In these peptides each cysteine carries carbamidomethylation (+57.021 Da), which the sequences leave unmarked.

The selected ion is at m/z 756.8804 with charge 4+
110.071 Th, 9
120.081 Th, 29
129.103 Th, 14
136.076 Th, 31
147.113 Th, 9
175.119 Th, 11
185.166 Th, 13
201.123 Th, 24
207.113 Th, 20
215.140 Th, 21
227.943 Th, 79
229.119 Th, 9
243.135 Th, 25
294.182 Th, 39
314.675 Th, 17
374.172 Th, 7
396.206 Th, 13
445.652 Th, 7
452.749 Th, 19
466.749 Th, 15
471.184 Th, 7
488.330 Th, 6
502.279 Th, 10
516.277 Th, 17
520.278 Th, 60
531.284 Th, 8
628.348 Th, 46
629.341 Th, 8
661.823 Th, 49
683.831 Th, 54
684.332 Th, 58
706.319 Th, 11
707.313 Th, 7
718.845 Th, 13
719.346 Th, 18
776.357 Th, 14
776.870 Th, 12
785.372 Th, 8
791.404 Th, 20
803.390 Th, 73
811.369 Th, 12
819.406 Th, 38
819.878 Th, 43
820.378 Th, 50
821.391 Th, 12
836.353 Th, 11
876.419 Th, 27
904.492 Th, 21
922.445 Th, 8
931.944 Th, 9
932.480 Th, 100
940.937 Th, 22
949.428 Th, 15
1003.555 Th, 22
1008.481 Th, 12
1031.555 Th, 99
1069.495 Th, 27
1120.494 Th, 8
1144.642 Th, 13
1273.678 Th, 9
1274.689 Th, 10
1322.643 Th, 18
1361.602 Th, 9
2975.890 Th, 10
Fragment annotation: Imm-H 110.071, Imm-F 120.081, y1-H2O 129.103, y1 147.113, int. LS 201.123, a2 207.113, int. EL-CO 215.140, int. EL 243.135, y2 294.182, int. PEF 374.172, b8(2+) 466.749, b9(2+) 516.277, y4 520.278, b11-H2O(2+) 628.348, y12(2+) 661.823, b6 706.319, y13(2+) 718.845, y13(2+) isotope 719.346, y14(2+) 776.357, y7-H2O 785.372, a7 791.404, y7 803.390, y15-NH3(2+) 811.369, b7 819.406, y15(2+) 819.878, y15(2+) isotope 820.378, y16(2+) 876.419, a8 904.492, y17-H2O(2+) 931.944, b8 932.480, y17(2+) 940.937, a9 1003.555, b9 1031.555, y9 1069.495, b10 1144.642, b11 1273.678, b11 isotope 1274.689, y12 1322.643
First choice: SFEGRELLVIELSDNPGVHEPGEPEFK
Chance of being right: 0.99
PTMs: none
Chemical formula: C135H206N34O45
Precursor mass error: +1.6 ppm
Share of listed intensity explained: 70%
Cleavages seen: 15 of 26
Measured neutral mass: 3023.492 Da
Order taken from the database: S1-E6, P16-V18, H19-E20, P21-E23, P24-E25

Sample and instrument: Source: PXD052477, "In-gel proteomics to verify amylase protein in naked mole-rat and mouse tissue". Species in the dataset: Mus musculus and Heterocephalus glaber. Sample details: extract: in-gel tryptic digest. Protease used: trypsin. Spectra were recorded on Orbitrap Exploris 480 using HCD fragmentation.